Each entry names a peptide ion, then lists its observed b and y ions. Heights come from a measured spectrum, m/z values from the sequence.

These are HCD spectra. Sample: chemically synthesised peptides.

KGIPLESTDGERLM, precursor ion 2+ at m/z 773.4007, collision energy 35
150.058 5 y1
186.124 23 b2
263.142 1 y2
299.208 76 b3
396.261 5 b4
419.243 10 y3
509.345 4 b5
605.308 65 y5
624.300 25 y11++
638.387 4 b6
642.333 4 b12++
680.842 4 y12++
698.875 1 b13++
720.334 8 y6
821.382 9 y7
908.414 32 y8
941.494 4 b9
1037.457 28 y9
1127.558 1 b11
1150.541 18 y10
1247.594 100 y11
1360.678 2 y12
1417.699 7 y13

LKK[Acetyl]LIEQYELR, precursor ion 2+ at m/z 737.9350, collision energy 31
175.119 8 y1
242.186 20 b2
288.203 18 y2
412.292 43 b3
417.246 5 y3
525.376 18 b4
580.309 9 y4
617.346 7 y9++
638.460 7 b5
681.393 40 y10++
708.367 20 y5
767.503 2 b6
837.410 54 y6
895.561 2 b7
950.494 79 y7
1063.578 92 y8
1187.667 3 b9
1233.684 100 y9
1300.751 1 b10

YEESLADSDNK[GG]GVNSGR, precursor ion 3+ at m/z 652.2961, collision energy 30
175.119 4 y1
232.140 9 y2
293.113 72 b2
319.172 18 y3
416.225 9 y7++
422.156 13 b3
433.215 50 y4
473.247 9 y8++
509.188 7 b4
530.760 4 y9++
532.284 16 y5
574.276 17 y10++
589.305 100 y6
622.272 3 b5
631.790 19 y11++
667.308 40 y12++
693.309 2 b6
723.850 20 y13++
767.366 26 y14++
808.336 2 b7
831.443 17 y7
831.888 34 y15++
896.409 12 y16++
945.486 17 y8
1060.513 10 y9
1147.545 16 y10
1262.572 20 y11
1333.609 11 y12

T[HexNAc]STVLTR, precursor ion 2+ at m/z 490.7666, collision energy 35
175.119 100 y1
276.167 23 y2
389.251 53 y3
488.319 44 y4
589.367 68 y5
676.399 31 y6